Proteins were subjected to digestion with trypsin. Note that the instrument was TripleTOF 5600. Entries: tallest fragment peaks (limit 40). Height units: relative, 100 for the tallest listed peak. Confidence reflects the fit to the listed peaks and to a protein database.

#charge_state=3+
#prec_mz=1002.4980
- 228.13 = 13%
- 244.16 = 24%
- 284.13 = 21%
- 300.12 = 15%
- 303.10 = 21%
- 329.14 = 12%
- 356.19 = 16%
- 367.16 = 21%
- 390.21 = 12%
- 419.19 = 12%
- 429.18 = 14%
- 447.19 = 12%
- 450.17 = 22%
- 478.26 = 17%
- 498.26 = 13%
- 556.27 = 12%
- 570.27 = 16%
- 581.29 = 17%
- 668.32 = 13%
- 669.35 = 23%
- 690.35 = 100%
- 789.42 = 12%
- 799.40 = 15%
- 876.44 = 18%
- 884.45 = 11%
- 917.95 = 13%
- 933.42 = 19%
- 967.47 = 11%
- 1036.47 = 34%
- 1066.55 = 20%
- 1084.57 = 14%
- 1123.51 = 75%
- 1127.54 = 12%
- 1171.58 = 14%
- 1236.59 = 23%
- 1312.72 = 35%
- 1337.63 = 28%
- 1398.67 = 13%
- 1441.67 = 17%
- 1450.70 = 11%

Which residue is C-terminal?
Lysine, K.

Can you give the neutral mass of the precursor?
3004.472 Da, i.e. (m/z − 1.00728) × 3.

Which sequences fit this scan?
VQQAELSQTVSPGETLTLSC[+57.0215]SVPDSFPK
Conf.: 0.99

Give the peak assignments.
y2: 244.16
y4: 478.26
y6: 690.35
y7: 789.42
y8: 876.44
y9: 1036.47
y10: 1123.51
y11: 1236.59
y12: 1337.63
y13: 1450.70
y17^2: 917.95
b2: 228.13
b3: 356.19
b5: 556.27
b6: 669.35
b8: 884.45
b10: 1084.57
b11: 1171.58
b9-H2O: 967.47
b10-H2O: 1066.55
int(PGE): 284.13
int(PDS): 300.12
int(QAE): 329.14

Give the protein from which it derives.
Ig-like domain-containing protein (A0A8D1VZ24), residues 150 to 177 (shared; other genes: 28).

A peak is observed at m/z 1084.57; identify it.
m/z 1084.57 is identified as b10, representing the first 10 residues (VQQAELSQTV), charge 1+.

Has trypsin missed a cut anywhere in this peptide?
No site was missed.

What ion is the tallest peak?
Ion y6 is the peak at m/z 690.35: the last 6 residues (PDSFPK), charge 1+.